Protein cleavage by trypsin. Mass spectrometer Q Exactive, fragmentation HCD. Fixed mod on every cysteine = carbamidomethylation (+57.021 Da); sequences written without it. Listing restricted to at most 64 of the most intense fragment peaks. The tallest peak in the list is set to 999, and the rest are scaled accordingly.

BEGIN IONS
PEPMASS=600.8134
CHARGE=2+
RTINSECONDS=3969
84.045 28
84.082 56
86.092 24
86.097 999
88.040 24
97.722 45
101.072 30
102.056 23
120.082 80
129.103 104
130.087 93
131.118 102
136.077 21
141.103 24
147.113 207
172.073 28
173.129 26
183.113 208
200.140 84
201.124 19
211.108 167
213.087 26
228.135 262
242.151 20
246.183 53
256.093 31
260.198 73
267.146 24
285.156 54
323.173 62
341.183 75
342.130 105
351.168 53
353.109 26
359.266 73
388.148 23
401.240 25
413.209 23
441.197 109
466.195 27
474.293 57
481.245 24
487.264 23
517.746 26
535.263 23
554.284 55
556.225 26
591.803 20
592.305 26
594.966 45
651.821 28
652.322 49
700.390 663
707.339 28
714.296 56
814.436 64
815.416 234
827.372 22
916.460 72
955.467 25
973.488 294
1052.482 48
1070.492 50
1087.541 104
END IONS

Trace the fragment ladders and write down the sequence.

The precursor is at m/z 600.8134, its charge is 2+, and its neutral mass is 1199.612 Da.

y-ion series, C-terminus onward, starting at 19.018 (water plus a proton):
y1 147.113: +128.095 = K
y2 260.198: +113.085 = L/I
y3 359.266: +99.068 = V
y4 474.293: +115.027 = D
y6 700.390: +226.097 = a gap consistent with E + P
y7 815.416: +115.026 = D
y8 916.460: +101.044 = T
y9 973.488: +57.028 = G
Spacing between the final y ion and MH+: 227.13 = a gap consistent with A + R, or L/I + N, or Q + V

The b ions, taken from the N-terminus, build up from a proton (1.007):
b2 228.135: +227.128 = a gap consistent with A + R, or L/I + N, or Q + V
b3 285.156: +57.021 = G

The steps fix [gap 227.128]GTD[gap 226.097]DVLK, where a mass stands for residues that they leave open. Read L as L or I.

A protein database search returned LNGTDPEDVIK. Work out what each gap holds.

LN accounts for the 227.128 gap (calc. 227.127).
PE accounts for the 226.097 gap (calc. 226.095).
Calculated mass 1199.603 Da; observed 1199.612 Da.

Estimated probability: 99%
Annotation: E-H2O immonium (84.045); K-NH3 immonium (84.082); L/I immonium (86.097); D immonium (88.040); E immonium (102.056); y(1)-H2O (129.103); y(1)-NH3 (130.087); y(1) (147.113); internal NG (172.073); a(2) (200.140); b(2)-NH3 (211.108); internal DP (213.087); b(2) (228.135); y(2) (260.198); b(3)-H2O (267.146); b(3) (285.156); internal DPE (342.130); y(3) (359.266); internal NGTD (388.148); internal PEDV (441.197); y(4) (474.293); y(10)-H2O^2 (535.263); internal PEDVI (554.284); prec-H2O^2 (591.803); prec-H2O^2 isotope (592.305); y(6) (700.390); y(7) (815.416); y(8) (916.460); y(9) (973.488)